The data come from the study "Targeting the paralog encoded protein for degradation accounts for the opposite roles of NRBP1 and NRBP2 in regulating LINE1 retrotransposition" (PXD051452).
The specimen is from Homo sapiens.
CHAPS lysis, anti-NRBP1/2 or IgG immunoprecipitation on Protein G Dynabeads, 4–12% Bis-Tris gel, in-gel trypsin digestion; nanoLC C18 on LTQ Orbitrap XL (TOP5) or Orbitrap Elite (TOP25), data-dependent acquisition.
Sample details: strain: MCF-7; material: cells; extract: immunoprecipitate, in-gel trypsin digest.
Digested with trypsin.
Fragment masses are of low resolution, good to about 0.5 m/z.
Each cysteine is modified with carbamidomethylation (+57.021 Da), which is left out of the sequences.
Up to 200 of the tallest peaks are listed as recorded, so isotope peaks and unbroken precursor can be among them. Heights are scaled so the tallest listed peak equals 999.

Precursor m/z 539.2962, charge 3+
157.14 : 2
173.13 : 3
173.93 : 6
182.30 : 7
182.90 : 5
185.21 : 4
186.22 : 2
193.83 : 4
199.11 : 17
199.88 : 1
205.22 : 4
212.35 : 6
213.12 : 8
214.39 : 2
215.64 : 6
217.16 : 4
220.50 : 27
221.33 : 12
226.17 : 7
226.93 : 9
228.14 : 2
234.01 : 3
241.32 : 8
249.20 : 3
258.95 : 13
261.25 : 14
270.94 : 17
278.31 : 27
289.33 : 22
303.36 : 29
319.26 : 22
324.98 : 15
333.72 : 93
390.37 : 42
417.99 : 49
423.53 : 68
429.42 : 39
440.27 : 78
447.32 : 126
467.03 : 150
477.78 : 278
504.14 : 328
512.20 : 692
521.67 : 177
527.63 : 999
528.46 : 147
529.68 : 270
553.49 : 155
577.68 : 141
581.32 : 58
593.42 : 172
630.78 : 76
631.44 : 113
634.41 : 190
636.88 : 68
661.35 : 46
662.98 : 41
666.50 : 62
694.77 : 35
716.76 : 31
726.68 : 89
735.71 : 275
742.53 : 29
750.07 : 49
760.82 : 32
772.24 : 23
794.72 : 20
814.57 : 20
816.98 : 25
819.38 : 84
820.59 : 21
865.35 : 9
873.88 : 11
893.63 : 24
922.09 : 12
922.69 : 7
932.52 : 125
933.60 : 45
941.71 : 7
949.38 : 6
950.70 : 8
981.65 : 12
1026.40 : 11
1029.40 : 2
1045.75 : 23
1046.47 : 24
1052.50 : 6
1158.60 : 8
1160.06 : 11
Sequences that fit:
1) QGYNM[+15.9949]LNLLIHRK (0.99)
Modifications: oxidation on M5; Theoretical neutral mass: 1614.8664 Da; Error: +0.2 ppm; Cleavages seen: 11 of 12; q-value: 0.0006; Species: Homo sapiens
What each peak is: y2 at 303.36, y5^2+ at 333.72, y6^2+ at 390.37, y3 at 440.27, y7^2+ at 447.32, b8-H2O^2+ at 467.03, y11^3+ at 477.78, y8^2+ at 504.14, y4 at 553.49, y9^2+ at 577.68, y10^2+ at 634.41, y5 at 666.50, b12-H2O^2+ at 726.68, b12^2+ at 735.71, b7-H2O at 819.38, y7 at 893.63, b8-H2O at 932.52, b8-H2O 13C at 933.60